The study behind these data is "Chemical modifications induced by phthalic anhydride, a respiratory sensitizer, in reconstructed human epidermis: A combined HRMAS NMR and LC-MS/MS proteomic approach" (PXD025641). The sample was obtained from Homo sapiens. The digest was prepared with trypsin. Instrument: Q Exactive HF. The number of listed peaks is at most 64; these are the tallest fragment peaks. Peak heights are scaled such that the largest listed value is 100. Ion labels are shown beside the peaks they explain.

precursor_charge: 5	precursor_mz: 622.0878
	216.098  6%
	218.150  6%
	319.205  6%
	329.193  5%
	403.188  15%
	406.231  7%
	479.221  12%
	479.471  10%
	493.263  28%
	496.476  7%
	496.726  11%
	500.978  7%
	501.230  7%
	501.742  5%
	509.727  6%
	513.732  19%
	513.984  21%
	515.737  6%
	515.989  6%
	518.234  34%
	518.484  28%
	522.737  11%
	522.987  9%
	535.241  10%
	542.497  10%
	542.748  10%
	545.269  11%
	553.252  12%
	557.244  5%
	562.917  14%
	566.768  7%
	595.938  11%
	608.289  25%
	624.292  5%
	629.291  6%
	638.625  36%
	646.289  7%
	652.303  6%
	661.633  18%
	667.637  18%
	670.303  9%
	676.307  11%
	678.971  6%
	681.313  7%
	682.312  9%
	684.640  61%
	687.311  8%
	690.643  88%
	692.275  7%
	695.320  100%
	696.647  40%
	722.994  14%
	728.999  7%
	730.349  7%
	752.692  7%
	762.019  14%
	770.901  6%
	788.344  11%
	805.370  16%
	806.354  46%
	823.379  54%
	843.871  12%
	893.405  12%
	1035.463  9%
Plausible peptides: unassigned
Neutral mass: 3105.403 Da